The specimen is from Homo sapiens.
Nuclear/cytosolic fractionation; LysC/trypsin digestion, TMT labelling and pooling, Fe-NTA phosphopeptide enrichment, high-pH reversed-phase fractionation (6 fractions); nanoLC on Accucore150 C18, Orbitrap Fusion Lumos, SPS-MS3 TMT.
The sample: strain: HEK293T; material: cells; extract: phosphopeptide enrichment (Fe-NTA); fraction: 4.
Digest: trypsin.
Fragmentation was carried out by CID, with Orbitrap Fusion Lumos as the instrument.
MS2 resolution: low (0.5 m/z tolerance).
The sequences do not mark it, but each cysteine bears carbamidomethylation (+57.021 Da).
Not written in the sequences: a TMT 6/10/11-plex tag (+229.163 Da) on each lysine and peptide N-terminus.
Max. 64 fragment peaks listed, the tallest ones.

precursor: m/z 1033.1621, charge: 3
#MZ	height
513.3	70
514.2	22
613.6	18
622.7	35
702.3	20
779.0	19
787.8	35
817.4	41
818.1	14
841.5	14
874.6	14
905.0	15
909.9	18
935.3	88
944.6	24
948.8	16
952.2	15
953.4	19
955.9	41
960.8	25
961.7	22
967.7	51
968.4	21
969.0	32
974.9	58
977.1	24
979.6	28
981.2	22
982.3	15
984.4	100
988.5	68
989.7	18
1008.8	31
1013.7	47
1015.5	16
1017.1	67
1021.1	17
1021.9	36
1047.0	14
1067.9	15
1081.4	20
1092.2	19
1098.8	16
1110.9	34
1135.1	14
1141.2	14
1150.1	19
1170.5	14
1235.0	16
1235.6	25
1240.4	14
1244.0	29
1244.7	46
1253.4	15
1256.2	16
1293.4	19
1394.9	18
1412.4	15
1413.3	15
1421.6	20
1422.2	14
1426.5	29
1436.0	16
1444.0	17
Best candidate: KDDSHS[+79.9663]AEDSEDEKEDHK
Match confidence: 0.45
Next best: KDDS[+79.9663]HSAEDSEDEKEDHK (0.30); KDDSHSAEDS[+79.9663]EDEKEDHK (0.15)
The site of the modification is ambiguous.
Protein's organism: Homo sapiens
Explained peaks for the first candidate: 513.3 y2; 622.7 y6(2+); 787.8 y9(2+); 909.9 y11(2+); 1141.2 y15(2+); 1256.2 y17(2+); 702.3 b2; 817.4 b3; 1235.6 b15(2+); 1293.4 b16(2+); 1092.2 y15-H3PO4(2+); 514.2 y2 iso1